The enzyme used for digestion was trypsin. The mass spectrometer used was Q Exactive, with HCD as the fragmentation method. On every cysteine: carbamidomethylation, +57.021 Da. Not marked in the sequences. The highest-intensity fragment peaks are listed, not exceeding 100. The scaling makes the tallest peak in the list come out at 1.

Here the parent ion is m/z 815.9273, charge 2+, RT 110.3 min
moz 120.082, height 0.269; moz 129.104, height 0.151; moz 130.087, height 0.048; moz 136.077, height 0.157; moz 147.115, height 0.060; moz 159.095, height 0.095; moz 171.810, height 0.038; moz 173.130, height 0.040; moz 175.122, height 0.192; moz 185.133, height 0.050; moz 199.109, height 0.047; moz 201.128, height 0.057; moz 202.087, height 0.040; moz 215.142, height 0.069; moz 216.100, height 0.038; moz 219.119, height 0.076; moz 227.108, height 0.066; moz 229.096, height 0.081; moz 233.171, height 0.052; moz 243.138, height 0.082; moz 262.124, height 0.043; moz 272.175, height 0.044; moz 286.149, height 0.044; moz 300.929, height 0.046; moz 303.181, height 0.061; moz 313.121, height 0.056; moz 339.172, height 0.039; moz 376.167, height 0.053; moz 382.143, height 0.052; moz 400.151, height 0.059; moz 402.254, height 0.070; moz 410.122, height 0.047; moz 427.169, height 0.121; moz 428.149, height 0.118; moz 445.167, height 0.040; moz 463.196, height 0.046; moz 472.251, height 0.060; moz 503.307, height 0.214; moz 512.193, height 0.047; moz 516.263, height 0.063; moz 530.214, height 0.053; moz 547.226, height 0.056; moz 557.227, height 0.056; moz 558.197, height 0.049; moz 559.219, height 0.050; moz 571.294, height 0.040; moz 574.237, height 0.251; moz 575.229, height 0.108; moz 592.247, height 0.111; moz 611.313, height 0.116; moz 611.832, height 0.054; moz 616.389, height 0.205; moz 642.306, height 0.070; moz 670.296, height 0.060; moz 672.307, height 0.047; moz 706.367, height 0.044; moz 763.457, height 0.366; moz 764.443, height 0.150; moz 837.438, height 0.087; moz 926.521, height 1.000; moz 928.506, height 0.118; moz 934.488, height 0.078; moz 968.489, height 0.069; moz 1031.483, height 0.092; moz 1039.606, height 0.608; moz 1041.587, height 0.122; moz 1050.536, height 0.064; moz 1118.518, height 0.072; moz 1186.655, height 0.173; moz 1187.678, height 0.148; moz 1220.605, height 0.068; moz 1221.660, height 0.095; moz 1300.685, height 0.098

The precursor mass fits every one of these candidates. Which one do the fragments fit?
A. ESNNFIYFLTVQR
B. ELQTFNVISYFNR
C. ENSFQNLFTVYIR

Answer: A
b and y ion matches: 11 for A, 2 for B and 2 for C.

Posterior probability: 99%
Ions assigned: Imm-F 120.082, Imm-Y 136.077, internal TV-CO 173.130, y1 175.122, internal TV 201.128, internal LT 215.142, internal NN 229.096, internal NF 262.124, y2-NH3 286.149, y2 303.181, b3-H2O 313.121, internal NNF 376.167, y3 402.254, b4-H2O 427.169, b4-NH3 428.149, b4 445.167, internal SNNF 463.196, y4 503.307, b5-H2O 574.237, b5 592.247, y5 616.389, y6 763.457, y7 926.521, y8 1039.606, y9 1186.655, y10 1300.685